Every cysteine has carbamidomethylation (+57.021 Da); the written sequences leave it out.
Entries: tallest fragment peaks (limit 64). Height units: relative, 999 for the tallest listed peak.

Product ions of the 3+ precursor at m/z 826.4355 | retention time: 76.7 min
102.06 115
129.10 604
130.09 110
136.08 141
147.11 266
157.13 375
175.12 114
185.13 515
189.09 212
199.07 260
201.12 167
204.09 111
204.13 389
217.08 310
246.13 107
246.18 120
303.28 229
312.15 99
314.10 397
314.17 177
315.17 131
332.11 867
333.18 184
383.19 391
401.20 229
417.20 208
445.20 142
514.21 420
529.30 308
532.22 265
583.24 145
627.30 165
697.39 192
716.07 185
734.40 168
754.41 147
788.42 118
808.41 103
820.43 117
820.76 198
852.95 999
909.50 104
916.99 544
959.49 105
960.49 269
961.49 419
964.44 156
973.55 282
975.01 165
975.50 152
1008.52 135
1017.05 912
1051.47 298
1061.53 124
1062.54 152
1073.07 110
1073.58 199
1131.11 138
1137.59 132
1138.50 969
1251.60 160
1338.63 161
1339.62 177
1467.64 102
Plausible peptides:
* DTDISIKPEGVREPDKPAPVEGK (confident, 99%)
Mods: none | Theoretical neutral mass: 2476.2809 Da | Mass error: +1.5 ppm | Intensity explained: 62% | Cleavages seen: 11 of 22 | From protein: Reticulon-1 (RTN1, Q16799) | Precursor neutral mass: 2476.285 Da | Residues whose order the peaks leave open: D1-T2, P8-K16, P17-A18, P19-V20
Identified fragments: 147.11 -> y1; 204.13 -> y2; 333.18 -> y3; 529.30 -> y5; 697.39 -> y7; 852.95 -> y16++; 916.99 -> y17++; 973.55 -> y18++; 1017.05 -> y19++; 1073.58 -> y20++; 716.07 -> y20+++; 1131.11 -> y21++; 754.41 -> y21+++; 217.08 -> b2; 332.11 -> b3; 445.20 -> b4; 532.22 -> b5; 975.01 -> b18++; 1073.07 -> b20++; 1137.59 -> b21++; 129.10 -> y1-H2O; 130.09 -> y1-NH3; 315.17 -> y3-H2O; 199.07 -> b2-H2O; 314.10 -> b3-H2O; 514.21 -> b5-H2O; 627.30 -> b6-H2O; 189.09 -> a2; 417.20 -> a4; 820.43 -> prec-H2O+++; 820.76 -> prec-NH3+++; 201.12 -> IS internal; 383.19 -> PEGV internal; 102.06 -> imm. E

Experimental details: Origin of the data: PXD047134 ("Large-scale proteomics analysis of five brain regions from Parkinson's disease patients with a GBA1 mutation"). Source organism: Homo sapiens. Non-targeted proteomics of post-mortem brain tissue from Parkinson's disease patients with a GBA1 mutation, idiopathic Parkinson's disease patients and matched controls. The study asks how protein levels and pathways differ between these groups across five brain regions. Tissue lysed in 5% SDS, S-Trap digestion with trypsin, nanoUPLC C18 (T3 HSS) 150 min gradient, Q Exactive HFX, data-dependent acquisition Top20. Recorded for this sample: material: brain tissue; clinical group: idiopathic Parkinson's disease. Proteolysis: trypsin. The method of fragmentation was HCD.